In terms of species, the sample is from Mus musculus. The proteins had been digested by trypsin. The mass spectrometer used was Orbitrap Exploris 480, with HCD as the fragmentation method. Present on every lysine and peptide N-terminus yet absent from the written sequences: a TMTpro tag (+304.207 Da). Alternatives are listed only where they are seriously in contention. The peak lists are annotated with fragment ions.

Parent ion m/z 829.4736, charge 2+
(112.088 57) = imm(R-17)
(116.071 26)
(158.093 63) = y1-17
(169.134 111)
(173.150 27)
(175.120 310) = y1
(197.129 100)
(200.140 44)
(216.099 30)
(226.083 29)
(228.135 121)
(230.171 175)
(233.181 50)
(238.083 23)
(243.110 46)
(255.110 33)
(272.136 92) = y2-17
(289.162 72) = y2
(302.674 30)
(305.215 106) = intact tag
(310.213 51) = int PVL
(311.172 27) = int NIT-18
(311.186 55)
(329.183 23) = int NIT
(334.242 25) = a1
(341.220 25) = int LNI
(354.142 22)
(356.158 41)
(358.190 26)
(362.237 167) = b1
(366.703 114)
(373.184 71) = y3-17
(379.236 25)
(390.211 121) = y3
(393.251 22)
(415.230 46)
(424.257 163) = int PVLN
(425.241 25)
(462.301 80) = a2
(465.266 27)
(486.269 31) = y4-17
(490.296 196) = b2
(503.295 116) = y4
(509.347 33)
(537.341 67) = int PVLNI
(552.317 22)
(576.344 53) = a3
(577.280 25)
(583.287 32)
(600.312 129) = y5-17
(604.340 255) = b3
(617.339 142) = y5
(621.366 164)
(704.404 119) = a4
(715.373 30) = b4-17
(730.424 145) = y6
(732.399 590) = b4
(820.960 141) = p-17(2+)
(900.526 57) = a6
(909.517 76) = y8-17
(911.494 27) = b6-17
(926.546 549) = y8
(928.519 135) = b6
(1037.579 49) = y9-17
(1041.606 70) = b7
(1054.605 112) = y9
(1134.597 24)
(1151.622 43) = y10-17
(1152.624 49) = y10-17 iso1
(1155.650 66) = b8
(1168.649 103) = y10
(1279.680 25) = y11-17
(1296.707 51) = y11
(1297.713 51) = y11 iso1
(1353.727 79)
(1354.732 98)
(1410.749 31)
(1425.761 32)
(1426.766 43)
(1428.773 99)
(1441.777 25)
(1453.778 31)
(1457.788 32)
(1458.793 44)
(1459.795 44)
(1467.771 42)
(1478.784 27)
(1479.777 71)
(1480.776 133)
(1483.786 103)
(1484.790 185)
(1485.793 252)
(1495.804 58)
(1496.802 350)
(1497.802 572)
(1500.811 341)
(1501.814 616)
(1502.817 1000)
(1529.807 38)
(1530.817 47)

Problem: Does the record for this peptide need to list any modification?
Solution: Modifications to report: none.

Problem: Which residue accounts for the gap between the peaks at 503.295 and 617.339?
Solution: The gap is 114.044, which matches asparagine (N), residue mass 114.043.

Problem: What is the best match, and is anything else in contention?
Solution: GQNQPVLNITNR (99%)

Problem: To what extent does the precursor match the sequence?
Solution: We calculate m/z 829.4689, so the error is +5.7 ppm.